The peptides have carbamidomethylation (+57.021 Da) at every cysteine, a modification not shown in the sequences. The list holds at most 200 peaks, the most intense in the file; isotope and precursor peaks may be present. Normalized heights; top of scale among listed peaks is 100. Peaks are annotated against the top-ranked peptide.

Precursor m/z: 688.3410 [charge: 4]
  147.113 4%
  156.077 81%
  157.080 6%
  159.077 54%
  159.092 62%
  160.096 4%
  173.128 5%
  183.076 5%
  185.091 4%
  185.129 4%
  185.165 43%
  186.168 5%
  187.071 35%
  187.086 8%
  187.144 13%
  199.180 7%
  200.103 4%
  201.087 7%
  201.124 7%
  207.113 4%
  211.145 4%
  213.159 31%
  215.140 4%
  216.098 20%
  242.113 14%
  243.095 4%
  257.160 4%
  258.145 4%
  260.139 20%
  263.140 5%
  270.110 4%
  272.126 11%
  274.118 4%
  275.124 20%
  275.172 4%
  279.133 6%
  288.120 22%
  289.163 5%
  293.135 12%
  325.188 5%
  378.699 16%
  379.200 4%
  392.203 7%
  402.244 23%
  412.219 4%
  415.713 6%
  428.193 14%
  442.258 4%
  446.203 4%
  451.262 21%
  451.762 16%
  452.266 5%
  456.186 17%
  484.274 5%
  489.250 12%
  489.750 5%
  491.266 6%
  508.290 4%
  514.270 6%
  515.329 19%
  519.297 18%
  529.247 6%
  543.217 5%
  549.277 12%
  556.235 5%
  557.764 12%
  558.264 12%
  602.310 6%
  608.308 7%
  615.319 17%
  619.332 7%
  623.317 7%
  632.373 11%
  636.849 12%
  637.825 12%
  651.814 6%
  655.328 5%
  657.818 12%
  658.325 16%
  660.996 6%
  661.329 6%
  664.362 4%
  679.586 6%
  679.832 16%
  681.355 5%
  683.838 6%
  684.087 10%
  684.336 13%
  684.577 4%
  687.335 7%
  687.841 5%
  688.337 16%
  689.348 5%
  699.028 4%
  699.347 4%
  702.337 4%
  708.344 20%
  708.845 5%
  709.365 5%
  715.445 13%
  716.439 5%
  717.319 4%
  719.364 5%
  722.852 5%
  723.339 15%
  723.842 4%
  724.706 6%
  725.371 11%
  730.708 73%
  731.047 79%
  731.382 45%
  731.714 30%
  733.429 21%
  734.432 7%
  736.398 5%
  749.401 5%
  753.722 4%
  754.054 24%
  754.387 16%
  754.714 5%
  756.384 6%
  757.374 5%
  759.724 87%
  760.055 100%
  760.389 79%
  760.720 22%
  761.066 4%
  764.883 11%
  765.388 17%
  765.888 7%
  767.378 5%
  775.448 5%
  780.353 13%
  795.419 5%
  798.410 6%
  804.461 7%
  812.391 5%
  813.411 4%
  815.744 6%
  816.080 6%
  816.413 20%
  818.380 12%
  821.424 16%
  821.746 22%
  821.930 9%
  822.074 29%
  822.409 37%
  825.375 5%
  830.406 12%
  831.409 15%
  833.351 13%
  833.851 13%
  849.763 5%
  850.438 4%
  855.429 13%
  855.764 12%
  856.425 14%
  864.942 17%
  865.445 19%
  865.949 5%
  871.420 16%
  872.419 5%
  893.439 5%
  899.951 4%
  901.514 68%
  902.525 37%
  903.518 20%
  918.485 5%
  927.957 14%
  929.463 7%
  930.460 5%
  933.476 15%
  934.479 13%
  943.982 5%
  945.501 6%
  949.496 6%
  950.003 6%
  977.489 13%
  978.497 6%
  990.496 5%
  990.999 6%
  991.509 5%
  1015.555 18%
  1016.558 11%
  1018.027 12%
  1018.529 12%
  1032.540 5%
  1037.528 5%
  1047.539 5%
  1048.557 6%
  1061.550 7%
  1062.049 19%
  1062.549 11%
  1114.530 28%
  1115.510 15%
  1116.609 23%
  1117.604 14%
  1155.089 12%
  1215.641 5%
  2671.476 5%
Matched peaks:
* 156.077 = y1
* 157.080 = y1 iso1
* 159.077 = a2
* 159.092 = Imm-W
* 160.096 = Imm-W iso1
* 173.128 = int SL-CO
* 185.091 = int SP
* 187.071 = b2
* 187.144 = int LT-CO
* 201.124 = int SL
* 207.113 = y5^3+
* 211.145 = int PL
* 215.140 = int LT
* 258.145 = int TVG
* 270.110 = b3-H2O
* 274.118 = int WS
* 275.124 = y2-H2O
* 288.120 = b3
* 293.135 = y2
* 325.188 = int PLN
* 378.699 = y6^2+
* 379.200 = y6^2+ iso1
* 392.203 = y3
* 412.219 = int SPLN
* 446.203 = int ATWS
* 451.262 = int HSLL
* 452.266 = int HSLL iso1
* 456.186 = b4-H2O
* 491.266 = y4
* 529.247 = y8^2+
* 543.217 = b5-H2O
* 549.277 = int PLNHS
* 557.764 = y9^2+
* 558.264 = y9^2+ iso1
* 602.310 = y5-NH3
* 619.332 = y5
* 657.818 = y11^2+
* 658.325 = y11^2+ iso1
* 683.838 = p-H2O^4+
* 684.087 = p-NH3^4+
* 684.336 = p-NH3^4+ iso1
* 688.337 = p^4+
* 699.347 = y12-H2O^2+
* 708.344 = y12^2+
* 708.845 = y12^2+ iso1
* 730.708 = y19^3+
* 731.047 = y19^3+ iso1
* 731.382 = y19^3+ iso2
* 731.714 = y19^3+ iso3
* 756.384 = y6
* 759.724 = y20^3+
* 760.055 = y20^3+ iso1
* 760.389 = y20^3+ iso2
* 760.720 = y20^3+ iso3
* 764.883 = y13^2+
* 765.388 = y13^2+ iso1
* 765.888 = y13^2+ iso2
* 821.424 = y14^2+
* 821.746 = y21^3+
* 821.930 = y14^2+ iso1
* 822.074 = y21^3+ iso1
* 822.409 = y21^3+ iso2
* 855.429 = y22^3+
* 855.764 = y22^3+ iso1
* 856.425 = y15-NH3^2+
* 864.942 = y15^2+
* 865.445 = y15^2+ iso1
* 865.949 = y15^2+ iso2
* 871.420 = y7
* 872.419 = y7 iso1
* 933.476 = y16^2+
* 990.496 = y17^2+
* 990.999 = y17^2+ iso1
* 991.509 = y17^2+ iso2
* 1114.530 = y9
Top hit: DATWSPLNHSLLTTVGWDHQVVHH, 99%
Elemental formula: C124H180N36O36
Calculated monoisotopic mass: 2749.3361 Da
Precursor mass error: -0.4 ppm
Share of listed intensity explained: 54%
Neutral mass: 2749.335 Da
Order not fixed by the main ion series: D1-A2, P6-L7, T14-V15

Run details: The sample comes from Homo sapiens. Fragmentation technique: HCD.